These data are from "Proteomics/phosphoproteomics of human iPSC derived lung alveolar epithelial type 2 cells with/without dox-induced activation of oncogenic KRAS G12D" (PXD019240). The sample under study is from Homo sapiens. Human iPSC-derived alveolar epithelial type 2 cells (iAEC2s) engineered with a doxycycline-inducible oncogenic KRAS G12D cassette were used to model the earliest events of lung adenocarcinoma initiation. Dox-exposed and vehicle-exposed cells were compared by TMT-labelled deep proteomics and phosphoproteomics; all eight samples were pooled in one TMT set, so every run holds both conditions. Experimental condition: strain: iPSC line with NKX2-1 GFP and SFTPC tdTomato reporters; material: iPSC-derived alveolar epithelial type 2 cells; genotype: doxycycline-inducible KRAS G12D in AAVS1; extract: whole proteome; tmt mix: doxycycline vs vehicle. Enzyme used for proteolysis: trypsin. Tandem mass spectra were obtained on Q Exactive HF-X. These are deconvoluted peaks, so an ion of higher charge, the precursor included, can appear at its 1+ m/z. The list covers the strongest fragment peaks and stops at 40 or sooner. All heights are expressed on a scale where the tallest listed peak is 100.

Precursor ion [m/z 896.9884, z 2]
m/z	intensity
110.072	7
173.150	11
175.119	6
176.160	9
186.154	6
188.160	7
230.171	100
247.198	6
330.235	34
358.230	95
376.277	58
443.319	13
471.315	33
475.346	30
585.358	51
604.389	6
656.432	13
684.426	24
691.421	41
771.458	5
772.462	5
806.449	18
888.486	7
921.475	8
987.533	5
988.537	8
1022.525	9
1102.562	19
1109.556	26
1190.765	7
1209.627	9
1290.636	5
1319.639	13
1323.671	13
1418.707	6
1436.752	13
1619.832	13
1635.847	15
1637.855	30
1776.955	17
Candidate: (tmt)-QINVSTDDSEVK(tmt) [firm]
Modified residues: a TMT 6/10/11-plex tag on the N-terminus and a TMT 6/10/11-plex tag on K12; Formula: C70[13C]8H131N17[15N]2O28; Mass error: +0.1 ppm; Share of listed intensity explained: 74%; Bond coverage: 11 of 11; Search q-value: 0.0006; Protein match: U4/U6 small nuclear ribonucleoprotein Prp4 (PRPF4, O43172); Precursor neutral mass: 1791.962 Da
Marked peaks:
230.171,whole tag
330.235,a1
358.230,b1
376.277,y1
443.319,a2
471.315,b2
475.346,y2
585.358,b3
604.389,y3
656.432,a4
684.426,b4
691.421,y4
771.458,b5
806.449,y5
921.475,y6
987.533,b7
1022.525,y7
1102.562,b8
1109.556,y8